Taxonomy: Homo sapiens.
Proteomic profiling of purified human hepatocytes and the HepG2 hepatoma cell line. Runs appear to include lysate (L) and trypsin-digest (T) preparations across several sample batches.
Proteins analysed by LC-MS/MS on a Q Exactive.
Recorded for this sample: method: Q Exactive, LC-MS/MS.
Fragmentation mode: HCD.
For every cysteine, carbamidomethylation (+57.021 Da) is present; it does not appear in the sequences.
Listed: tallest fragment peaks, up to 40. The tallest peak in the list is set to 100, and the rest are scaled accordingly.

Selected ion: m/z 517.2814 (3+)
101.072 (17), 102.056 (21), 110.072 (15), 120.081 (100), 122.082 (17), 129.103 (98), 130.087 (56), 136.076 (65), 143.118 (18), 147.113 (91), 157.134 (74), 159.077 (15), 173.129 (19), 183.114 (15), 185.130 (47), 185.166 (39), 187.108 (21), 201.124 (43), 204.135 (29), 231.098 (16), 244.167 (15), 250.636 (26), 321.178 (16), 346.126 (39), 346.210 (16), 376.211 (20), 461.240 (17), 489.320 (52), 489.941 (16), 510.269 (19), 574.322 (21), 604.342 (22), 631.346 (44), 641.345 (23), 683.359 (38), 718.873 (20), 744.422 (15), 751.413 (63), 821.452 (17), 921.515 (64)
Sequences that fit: {"IATEDVGIFDVRSK": 0.99}
Monoisotopic mass: 1548.8148 Da
Protein's organism: Homo sapiens
Precursor neutral mass: 1548.822 Da
Fragment annotation: 102.06 = imm(E), 120.08 = imm(F), 129.10 = y1-18, 130.09 = y1-17, 147.11 = y1, 157.13 = a2, 185.13 = b2, 231.10 = int. TE, 346.13 = int. TED, 376.21 = y6^2, 489.32 = y4, 604.34 = y5, 683.36 = y12^2, 718.87 = y13^2, 751.41 = y6, 921.52 = y8